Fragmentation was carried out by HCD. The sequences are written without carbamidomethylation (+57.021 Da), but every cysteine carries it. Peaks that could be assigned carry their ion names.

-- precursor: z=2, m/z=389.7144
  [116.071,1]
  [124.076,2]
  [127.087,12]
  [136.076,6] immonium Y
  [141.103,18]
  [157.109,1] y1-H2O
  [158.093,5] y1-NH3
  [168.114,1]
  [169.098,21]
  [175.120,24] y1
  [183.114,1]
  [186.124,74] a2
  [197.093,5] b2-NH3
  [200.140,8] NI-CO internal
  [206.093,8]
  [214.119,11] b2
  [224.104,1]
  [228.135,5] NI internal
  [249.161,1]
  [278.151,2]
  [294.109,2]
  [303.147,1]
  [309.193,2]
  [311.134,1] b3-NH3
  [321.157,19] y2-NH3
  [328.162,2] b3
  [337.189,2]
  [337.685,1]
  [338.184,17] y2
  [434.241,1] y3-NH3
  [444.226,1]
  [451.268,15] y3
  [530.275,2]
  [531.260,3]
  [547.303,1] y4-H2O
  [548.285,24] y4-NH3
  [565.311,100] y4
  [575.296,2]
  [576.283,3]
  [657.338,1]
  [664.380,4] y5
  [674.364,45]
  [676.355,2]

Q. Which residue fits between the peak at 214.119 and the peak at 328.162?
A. Observed 114.043, residue mass 114.043, matched to asparagine (N).

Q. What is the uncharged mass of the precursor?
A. Neutral mass = 2 × (m/z − 1.00728) = 777.414 Da.

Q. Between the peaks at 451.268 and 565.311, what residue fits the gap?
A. The residue mass of asparagine (N) is 114.043, which matches the gap of 114.043.

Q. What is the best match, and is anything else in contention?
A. NVNIYR, probability 99%

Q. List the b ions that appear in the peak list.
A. b2 and b3.

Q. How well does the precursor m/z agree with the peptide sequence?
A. The theoretical m/z is 389.7139, which gives an error of +1.2 ppm.